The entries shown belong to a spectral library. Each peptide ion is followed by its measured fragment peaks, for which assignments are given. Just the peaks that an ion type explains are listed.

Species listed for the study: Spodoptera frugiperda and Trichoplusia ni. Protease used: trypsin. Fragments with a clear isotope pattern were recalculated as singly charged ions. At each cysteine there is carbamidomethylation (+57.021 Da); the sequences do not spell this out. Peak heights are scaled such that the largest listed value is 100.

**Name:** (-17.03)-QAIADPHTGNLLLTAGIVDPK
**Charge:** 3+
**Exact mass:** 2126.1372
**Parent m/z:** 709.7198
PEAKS
  1101.53 <100%> b11
  244.17 <64%> y2
  988.45 <50%> b10
  1214.62 <48%> b12
  800.45 <34%> y8
  628.37 <24%> y6
  699.41 <19%> y7
  620.32 <19%> int(PHTGNL)
  913.54 <15%> y9
  551.27 <7%> b11²⁺
  296.16 <6%> b3
  268.17 <6%> a3
  339.20 <5%> a4
  343.20 <5%> int(LTAG)
  147.11 <5%> y1
  226.16 <4%> y2-H2O
  129.10 <4%> y1-H2O
  367.19 <4%> b4
Confidence in the match: 0.99

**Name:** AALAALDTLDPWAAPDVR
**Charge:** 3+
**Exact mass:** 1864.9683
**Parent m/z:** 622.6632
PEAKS
  911.47 <100%> y8
  628.34 <74%> y6
  274.19 <64%> y2
  557.30 <40%> y5
  814.42 <27%> y7
  486.27 <23%> y4
  256.17 <22%> b3
  159.09 <21%> immonium W
  398.24 <18%> b5
  327.20 <15%> b4
  330.17 <9%> int(LDT)
  955.51 <8%> b10
  143.08 <8%> b2
  511.32 <6%> b6
  243.64 <6%> y4²⁺
  185.13 <5%> int(AL)
  312.15 <5%> int(PDV)
  727.39 <5%> b8
  299.21 <5%> a4
  217.08 <4%> int(DT)
  937.50 <3%> b10-H2O
  355.18 <3%> int(PWA)
  370.25 <3%> a5
  540.27 <2%> y5-NH3
  175.12 <2%> y1
  157.13 <2%> int(AL-CO)
  445.19 <2%> int(DTLD)
  213.09 <2%> int(DP)
  401.21 <2%> int(ALDT)
  638.29 <2%> int(PWAAPD)
  483.33 <2%> a6
  797.40 <2%> y7-NH3
  469.24 <2%> y4-NH3
  1355.66 <2%> y12
  822.48 <2%> b9-H2O
  189.09 <2%> int(DT-CO)
  626.35 <2%> b7
  426.22 <2%> int(PWAA)
  371.19 <2%> int(AALD)
  372.18 <1%> y3-NH3
  389.22 <1%> y3
  279.16 <1%> y5²⁺
  125.07 <1%> b2-H2O
  199.07 <1%> int(DT-H2O)
  169.10 <1%> int(AP)
Confidence in the match: 0.99